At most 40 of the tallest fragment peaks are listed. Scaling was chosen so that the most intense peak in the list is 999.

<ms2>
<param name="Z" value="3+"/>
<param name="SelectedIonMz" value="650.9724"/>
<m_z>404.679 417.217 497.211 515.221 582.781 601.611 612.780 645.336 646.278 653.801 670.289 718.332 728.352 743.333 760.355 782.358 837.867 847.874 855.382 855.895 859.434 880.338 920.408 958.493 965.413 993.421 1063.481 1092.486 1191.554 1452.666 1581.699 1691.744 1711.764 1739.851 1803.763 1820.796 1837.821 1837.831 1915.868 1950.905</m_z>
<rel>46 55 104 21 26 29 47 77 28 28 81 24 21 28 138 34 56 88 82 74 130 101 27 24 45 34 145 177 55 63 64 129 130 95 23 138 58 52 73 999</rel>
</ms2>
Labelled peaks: y3 +NQR (417.217); y5 +LD (645.336); y6 +D (760.355); y7 +V (859.434); y8 +V (958.493); y11++ +D(+37.95)DL (670.289); y12 +L (1452.666); y13 +E (1581.699); y14++ +Q (855.382); y15 +Q (1837.821); b7 (880.338); b8 +L (993.421); b9 +V (1092.486); b10 +V (1191.554); y4-NH3 (515.221); y6-NH3 (743.333); y12-NH3++ (718.332); y13-H2O++ (782.358); y14-H2O (1691.744); y15-NH3 (1820.796); prec (1950.905)
Hits:
#1 LQQELDDLVVDLDNQR + a calcium ion in place of two protons (+37.947 Da) (site open) - very likely, 90%
Organism: Mus musculus

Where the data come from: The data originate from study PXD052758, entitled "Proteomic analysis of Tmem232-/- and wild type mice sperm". Derived from Mus musculus. The peptides come from proteins digested with trypsin. Measurements were performed with timsTOF Pro as the instrument. Fragments with a clear isotope pattern were recalculated as singly charged ions.